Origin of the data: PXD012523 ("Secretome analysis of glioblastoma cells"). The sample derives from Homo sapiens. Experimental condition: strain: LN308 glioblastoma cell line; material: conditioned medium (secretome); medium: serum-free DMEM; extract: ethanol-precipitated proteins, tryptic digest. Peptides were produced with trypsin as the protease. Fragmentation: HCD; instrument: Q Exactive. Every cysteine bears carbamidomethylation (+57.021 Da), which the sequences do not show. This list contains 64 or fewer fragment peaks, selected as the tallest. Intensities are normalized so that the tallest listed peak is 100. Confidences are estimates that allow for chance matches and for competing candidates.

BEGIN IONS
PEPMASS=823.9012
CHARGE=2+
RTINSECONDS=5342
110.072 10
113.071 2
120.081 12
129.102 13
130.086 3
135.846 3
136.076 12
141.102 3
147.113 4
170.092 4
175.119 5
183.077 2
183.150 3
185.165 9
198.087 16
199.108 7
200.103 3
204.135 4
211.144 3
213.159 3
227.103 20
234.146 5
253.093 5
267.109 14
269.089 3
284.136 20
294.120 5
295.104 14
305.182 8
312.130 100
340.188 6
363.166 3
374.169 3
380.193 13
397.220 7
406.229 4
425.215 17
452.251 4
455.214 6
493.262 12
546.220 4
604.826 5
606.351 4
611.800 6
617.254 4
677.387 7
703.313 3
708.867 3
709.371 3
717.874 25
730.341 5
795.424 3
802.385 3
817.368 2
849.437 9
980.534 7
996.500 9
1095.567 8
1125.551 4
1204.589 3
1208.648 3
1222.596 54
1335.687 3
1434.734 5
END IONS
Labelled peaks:
  147.11 y1 +K
  234.15 y2 +S
  305.18 y3 +A
  406.23 y4 +T
  493.26 y5 +S
  606.35 y6 +I
  677.39 y7 +A
  849.44 y9 +GD
  996.50 y10 +F
  1125.55 y11 +E
  1222.60 y12 +P
  611.80 y12(2+)
  1335.69 y13 +L
  198.09 b2 +(+26)-NG
  312.13 b3 +N
  425.22 b4 +L
  129.10 y1-H2O
  130.09 y1-NH3
  1204.59 y12-H2O
  294.12 b3-H2O
  295.10 b3-NH3
  113.07 a1
  170.09 a2
  284.14 a3
  397.22 a4
  183.15 int(LP-CO)
  199.11 int(PE-CO)
  211.14 int(LP)
  227.10 int(PE)
  340.19 int(LPE)
  374.17 int(PEF)
  546.22 int(PEFGD)
  617.25 int(PEFGDA)
  120.08 Imm-F
First choice: (+26)-NGNLPEFGDAISTASK
Match confidence: very likely
Next best: none
Modified residues: an acetaldehyde adduct on the N-terminus
Monoisotopic mass: 1645.7948 Da
Mass error: -4.2 ppm
Matched intensity: 69%
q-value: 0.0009
From protein: Talin-1 (TLN1, Q9Y490)
Location: 1416-1431
Protein's organism: Homo sapiens
Measured neutral mass: 1645.788 Da
Order not fixed by the main ion series: N1-G2, G8-D9